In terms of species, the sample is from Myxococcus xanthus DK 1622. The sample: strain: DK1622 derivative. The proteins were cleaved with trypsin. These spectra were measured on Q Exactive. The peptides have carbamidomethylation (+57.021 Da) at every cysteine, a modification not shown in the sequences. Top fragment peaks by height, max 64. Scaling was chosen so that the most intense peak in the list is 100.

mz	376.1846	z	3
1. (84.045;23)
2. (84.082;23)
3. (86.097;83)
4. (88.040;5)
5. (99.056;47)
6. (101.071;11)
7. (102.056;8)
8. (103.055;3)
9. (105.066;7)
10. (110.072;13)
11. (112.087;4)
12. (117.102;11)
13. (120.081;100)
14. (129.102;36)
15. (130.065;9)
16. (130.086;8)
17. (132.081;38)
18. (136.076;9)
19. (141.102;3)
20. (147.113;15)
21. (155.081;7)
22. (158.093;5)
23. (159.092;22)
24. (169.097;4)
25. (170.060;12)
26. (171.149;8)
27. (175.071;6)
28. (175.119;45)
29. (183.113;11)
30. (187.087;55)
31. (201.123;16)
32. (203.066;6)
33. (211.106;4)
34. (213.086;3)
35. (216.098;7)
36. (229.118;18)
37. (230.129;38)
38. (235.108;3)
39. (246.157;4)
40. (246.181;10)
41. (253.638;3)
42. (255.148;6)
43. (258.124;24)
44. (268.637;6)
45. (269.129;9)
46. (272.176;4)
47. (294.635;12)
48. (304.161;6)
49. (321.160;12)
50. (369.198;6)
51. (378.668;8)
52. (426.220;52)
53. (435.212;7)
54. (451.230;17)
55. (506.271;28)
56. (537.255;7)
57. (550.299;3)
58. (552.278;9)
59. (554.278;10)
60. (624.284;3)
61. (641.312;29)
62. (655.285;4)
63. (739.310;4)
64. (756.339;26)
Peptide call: AWLDSQGGHR (0.99)
Modifications: none; Calculated monoisotopic mass: 1125.5316 Da; Precursor error: +0.4 ppm; Matched intensity: 43%; Bonds covered: 7 of 9; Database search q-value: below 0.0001; Measured neutral mass: 1125.532 Da
Peak identities:
1. (84.045;23) [immonium Q-NH3]
2. (84.082;23) [?]
3. (86.097;83) [immonium L/I]
4. (88.040;5) [immonium D]
5. (99.056;47) [?]
6. (101.071;11) [immonium Q]
7. (102.056;8) [?]
8. (103.055;3) [?]
9. (105.066;7) [?]
10. (110.072;13) [immonium H]
11. (112.087;4) [immonium R-NH3]
12. (117.102;11) [?]
13. (120.081;100) [?]
14. (129.102;36) [?]
15. (130.065;9) [?]
16. (130.086;8) [?]
17. (132.081;38) [?]
18. (136.076;9) [?]
19. (141.102;3) [?]
20. (147.113;15) [?]
21. (155.081;7) [?]
22. (158.093;5) [y1-NH3+]
23. (159.092;22) [immonium W]
24. (169.097;4) [?]
25. (170.060;12) [?]
26. (171.149;8) [?]
27. (175.071;6) [?]
28. (175.119;45) [y1+]
29. (183.113;11) [?]
30. (187.087;55) [?]
31. (201.123;16) [?]
32. (203.066;6) [?]
33. (211.106;4) [?]
34. (213.086;3) [?]
35. (216.098;7) [?]
36. (229.118;18) [?]
37. (230.129;38) [a2+]
38. (235.108;3) [?]
39. (246.157;4) [?]
40. (246.181;10) [?]
41. (253.638;3) [?]
42. (255.148;6) [?]
43. (258.124;24) [b2+]
44. (268.637;6) [?]
45. (269.129;9) [y5-NH3++]
46. (272.176;4) [?]
47. (294.635;12) [?]
48. (304.161;6) [?]
49. (321.160;12) [y6++]
50. (369.198;6) [y3+]
51. (378.668;8) [y7++]
52. (426.220;52) [y4+]
53. (435.212;7) [y8++]
54. (451.230;17) [?]
55. (506.271;28) [?]
56. (537.255;7) [y5-NH3+]
57. (550.299;3) [?]
58. (552.278;9) [?]
59. (554.278;10) [y5+]
60. (624.284;3) [y6-NH3+]
61. (641.312;29) [y6+]
62. (655.285;4) [?]
63. (739.310;4) [y7-NH3+]
64. (756.339;26) [y7+]